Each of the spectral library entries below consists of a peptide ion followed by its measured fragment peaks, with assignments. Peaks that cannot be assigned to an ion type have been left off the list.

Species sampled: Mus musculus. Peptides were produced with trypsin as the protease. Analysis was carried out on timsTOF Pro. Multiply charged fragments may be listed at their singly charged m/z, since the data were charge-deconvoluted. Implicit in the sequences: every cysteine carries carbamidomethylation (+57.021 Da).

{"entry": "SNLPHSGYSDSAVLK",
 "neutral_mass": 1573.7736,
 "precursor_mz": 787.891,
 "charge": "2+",
 "masses": [394.207,600.258,622.313,630.812,693.326,779.391,882.469,925.416,939.468,1026.503,1058.442,1145.485,1163.562,1198.517,1216.529,1315.588,1373.695,1574.766],
 "heights": [20,89,155,440,86,50,49,59,113,111,33,27,268,51,53,100,136,999],
 "ann": ["b4-H2O","b12-NH3^2","y12-NH3^2","y12^2","b7","parent-NH3^2","y8","b9-H2O","y9","y10","b10","b11","y11","b12-H2O","b12","b13","y13","parent"]}
ID confidence: 99%